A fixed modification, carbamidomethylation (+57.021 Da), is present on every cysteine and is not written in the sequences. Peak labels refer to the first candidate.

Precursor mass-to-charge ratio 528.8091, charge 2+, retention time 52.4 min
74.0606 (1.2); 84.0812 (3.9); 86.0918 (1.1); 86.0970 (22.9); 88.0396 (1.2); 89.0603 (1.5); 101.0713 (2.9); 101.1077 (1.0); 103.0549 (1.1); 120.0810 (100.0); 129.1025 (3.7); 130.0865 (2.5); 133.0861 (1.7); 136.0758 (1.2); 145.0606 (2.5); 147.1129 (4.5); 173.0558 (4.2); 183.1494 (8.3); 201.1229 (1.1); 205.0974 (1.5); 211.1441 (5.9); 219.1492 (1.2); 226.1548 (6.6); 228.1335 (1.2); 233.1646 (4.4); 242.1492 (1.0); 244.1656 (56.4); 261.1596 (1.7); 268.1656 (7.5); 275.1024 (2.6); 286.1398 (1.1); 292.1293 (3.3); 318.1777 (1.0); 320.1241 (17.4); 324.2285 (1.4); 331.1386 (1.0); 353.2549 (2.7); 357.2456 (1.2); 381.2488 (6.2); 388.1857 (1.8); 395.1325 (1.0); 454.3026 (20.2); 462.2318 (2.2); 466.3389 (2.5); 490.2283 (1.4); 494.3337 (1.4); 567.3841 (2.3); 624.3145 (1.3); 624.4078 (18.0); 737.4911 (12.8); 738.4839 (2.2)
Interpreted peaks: 147.1129 = y1, 244.1656 = y2, 357.2456 = y3, 454.3026 = y4, 567.3841 = y5, 624.4078 = y6, 737.4911 = y7, 173.0558 = b2, 320.1241 = b3, 490.2283 = b5, 129.1025 = y1-H2O, 130.0865 = y1-NH3, 226.1548 = y2-H2O, 88.0396 = a1, 145.0606 = a2, 292.1293 = a3, 462.2318 = a5, 183.1494 = IP-CO internal, 205.0974 = GF internal, 211.1441 = IP internal, 233.1646 = FL-CO internal, 261.1596 = FL internal, 268.1656 = GIP internal, 324.2285 = IPI internal, 381.2488 = LGIP internal, 84.0812 = immonium K-NH3, 86.0970 = immonium L/I, 101.1077 = immonium K, 120.0810 = immonium F
Match: N(deam)GFLGIPIPK - 98%
Modifications: deamidation on N1; Formula: C51H81N11O13; Theoretical neutral mass: 1055.6015 Da; Precursor mass error: +2.0 ppm; Matched intensity: 91%; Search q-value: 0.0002; Source protein: Acyl-CoA dehydrogenase, C-terminal domain protein (ANACAC_00253, B0M9N1); Organism: Anaerostipes caccae; Observed mass: 1055.604 Da

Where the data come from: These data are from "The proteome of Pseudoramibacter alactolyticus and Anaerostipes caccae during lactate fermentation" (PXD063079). Species in the dataset: Anaerostipes caccae and Pseudoramibacter alactolyticus. Experimental condition: material: cells; time: mid-exponential phase. Digested with trypsin. Instrument: Q Exactive, HCD.